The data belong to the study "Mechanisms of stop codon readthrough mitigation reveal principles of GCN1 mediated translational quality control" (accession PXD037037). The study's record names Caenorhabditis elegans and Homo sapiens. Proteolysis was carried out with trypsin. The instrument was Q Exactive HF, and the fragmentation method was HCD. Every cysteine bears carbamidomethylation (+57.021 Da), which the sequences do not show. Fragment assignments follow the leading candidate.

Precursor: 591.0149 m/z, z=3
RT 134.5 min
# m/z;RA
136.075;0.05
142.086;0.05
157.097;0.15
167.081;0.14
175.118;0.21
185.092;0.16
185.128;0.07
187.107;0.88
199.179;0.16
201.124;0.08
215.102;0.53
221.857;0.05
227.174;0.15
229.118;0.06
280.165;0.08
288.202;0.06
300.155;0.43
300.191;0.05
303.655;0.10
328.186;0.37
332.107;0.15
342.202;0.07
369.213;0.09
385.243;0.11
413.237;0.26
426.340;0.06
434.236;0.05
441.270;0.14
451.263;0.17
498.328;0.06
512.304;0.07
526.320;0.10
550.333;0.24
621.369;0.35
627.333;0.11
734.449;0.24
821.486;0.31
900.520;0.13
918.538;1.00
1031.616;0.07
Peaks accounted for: y1+ at 175.12, y2+ at 288.20, y3+ at 451.26, y4+ at 550.33, y5+ at 621.37, y6+ at 734.45, y7+ at 821.49, y8+ at 918.54, y9+ at 1031.62, b2+ at 215.10, b3+ at 328.19, b4+ at 441.27, b5+ at 512.30, b6+ at 627.33, y3-NH3+ at 434.24, y8-H2O+ at 900.52, a2+ at 187.11, a3+ at 300.19, int. PS-CO at 157.10, int. PS-H2O at 167.08, int. PS at 185.09, int. LA at 185.13, int. IL-CO at 199.18, int. SL at 201.12, int. IL at 227.17, int. DL at 229.12, int. LAD at 300.16, int. DLL at 342.20, int. PSLA at 369.21, int. ILAD at 413.24, immonium Y at 136.08
Peptide candidates: {"DVILADLLPSLAVYLR": "almost certain, 99%"}
Mods: none | Formula: C83H139N19O23 | Calculated mass: 1770.0291 Da | Error: -3.5 ppm | Explained intensity: 90% | Protein match: Dehydrogenase/reductase SDR family member 7B (DHRS7B, Q6IAN0) | Location: 286-301 | Organism: Homo sapiens | Precursor neutral mass: 1770.023 Da